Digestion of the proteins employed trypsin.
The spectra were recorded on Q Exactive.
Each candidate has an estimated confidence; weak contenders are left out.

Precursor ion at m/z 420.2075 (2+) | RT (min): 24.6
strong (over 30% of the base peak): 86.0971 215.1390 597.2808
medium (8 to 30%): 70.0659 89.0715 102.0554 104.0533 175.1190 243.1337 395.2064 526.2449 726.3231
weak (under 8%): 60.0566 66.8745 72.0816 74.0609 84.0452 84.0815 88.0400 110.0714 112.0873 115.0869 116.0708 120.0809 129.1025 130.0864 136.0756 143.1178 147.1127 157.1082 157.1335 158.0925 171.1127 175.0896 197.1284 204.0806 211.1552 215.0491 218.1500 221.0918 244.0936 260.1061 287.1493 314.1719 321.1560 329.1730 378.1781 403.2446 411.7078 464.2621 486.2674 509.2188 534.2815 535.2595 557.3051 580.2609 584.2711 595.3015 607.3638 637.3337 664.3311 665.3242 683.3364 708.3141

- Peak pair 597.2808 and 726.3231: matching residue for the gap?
  The difference is 129.0423, which corresponds to glutamate (E), residue mass 129.0426.

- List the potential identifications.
  LEAMGYR
Match confidence: high

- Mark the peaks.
  immonium E-H2O 84.0452
immonium L/I 86.0971
immonium E 102.0554
immonium M 104.0533
immonium R-NH3 112.0873
immonium Y 136.0756
y1-H2O 157.1082
y1-NH3 158.0925
y1 175.1190
a2 215.1390
int(GY) 221.0918
b2 243.1337
int(AMG) 260.1061
b3 314.1719
y2-NH3 321.1560
y3-NH3 378.1781
y3 395.2064
y4-NH3 509.2188
y4 526.2449
y5-NH3 580.2609
y5 597.2808
y6-H2O 708.3141
y6 726.3231

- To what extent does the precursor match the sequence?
  The theoretical value, m/z 420.2076, yields a relative error of -0.3 ppm.